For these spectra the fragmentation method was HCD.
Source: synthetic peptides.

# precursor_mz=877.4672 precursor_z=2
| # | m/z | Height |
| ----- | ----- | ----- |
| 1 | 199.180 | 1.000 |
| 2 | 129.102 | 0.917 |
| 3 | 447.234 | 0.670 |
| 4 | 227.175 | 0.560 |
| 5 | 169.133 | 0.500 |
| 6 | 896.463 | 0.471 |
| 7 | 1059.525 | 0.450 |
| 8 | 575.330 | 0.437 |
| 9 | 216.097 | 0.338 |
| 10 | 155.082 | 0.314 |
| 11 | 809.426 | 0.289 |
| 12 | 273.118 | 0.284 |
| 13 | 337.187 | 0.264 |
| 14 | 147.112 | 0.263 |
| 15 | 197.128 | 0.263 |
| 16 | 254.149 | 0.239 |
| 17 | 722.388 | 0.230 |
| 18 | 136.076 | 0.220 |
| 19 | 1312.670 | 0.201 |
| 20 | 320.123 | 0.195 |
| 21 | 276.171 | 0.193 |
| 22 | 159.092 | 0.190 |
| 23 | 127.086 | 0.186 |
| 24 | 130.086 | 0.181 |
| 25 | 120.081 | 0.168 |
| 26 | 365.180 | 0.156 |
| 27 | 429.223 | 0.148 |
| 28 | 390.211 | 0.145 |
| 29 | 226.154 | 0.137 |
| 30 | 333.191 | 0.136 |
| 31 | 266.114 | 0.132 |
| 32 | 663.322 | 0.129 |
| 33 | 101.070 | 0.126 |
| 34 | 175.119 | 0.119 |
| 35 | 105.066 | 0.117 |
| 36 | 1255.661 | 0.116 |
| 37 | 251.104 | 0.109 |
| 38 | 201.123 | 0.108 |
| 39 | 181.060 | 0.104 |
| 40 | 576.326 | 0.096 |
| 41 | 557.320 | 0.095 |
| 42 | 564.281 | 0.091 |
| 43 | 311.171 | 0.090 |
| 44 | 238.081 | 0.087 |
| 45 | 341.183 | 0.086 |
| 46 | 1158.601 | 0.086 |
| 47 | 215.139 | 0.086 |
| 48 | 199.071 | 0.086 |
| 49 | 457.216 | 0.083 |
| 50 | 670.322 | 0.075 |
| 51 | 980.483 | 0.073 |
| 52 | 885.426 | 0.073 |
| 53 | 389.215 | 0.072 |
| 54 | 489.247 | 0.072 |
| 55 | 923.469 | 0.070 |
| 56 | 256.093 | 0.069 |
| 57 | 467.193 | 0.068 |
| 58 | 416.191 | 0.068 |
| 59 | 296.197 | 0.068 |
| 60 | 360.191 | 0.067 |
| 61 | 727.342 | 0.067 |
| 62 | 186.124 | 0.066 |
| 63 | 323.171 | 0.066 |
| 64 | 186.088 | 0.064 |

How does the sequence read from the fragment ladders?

Since the precursor at m/z 877.4672 has charge 2+, its neutral mass is 1752.920 Da.

y ladder as read from the C-terminus, with water plus a proton (19.018) as the base:
y1 147.112: +128.094 = K
y2 333.191: +186.079 = W
y3 390.211: +57.020 = G
y4 447.234: +57.023 = G
y5 575.330: +128.096 = K
y6 722.388: +147.058 = F
y7 809.426: +87.038 = S
y8 896.463: +87.037 = S
y9 1059.525: +163.062 = Y
y10 1158.601: +99.076 = V
y11 1255.661: +97.060 = P
y12 1312.670: +57.009 = G
Delta mass, final y ion to intact peptide (MH+): 441.26 = unidentified residues

These singly charged ions give only part of the sequence: <gap 441.26>GPVYSSFKGGWK.

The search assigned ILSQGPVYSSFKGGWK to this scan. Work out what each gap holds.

The gap of 441.26 is ILSQ, calculated 441.259.
Calculated mass 1752.920 Da; observed 1752.920 Da.

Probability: 0.99
Explained peaks: 101.07 is imm Q | 120.08 is imm F | 127.09 is int(GP-CO) | 129.10 is y_1-H2O+ | 130.09 is y_1-NH3+ | 136.08 is imm Y | 147.11 is y_1+ | 155.08 is int(GP) | 159.09 is imm W | 169.13 is int(PV-CO) | 186.09 is int(QG) | 186.12 is int(KG) | 197.13 is int(PV) | 199.18 is a_2+ | 201.12 is int(LS) | 216.10 is int(SQ) | 227.18 is b_2+ | 251.10 is int(YS) | 254.15 is int(GPV) | 273.12 is int(SQG) | 276.17 is int(FK) | 296.20 is b_3-H2O+ | 333.19 is y_2+ | 360.19 is int(PVY) | 390.21 is y_3+ | 429.22 is y_4-H2O+ | 447.23 is y_4+ | 575.33 is y_5+ | 722.39 is y_6+ | 809.43 is y_7+ | 896.46 is y_8+ | 1059.53 is y_9+ | 1158.60 is y_10+ | 1255.66 is y_11+ | 1312.67 is y_12+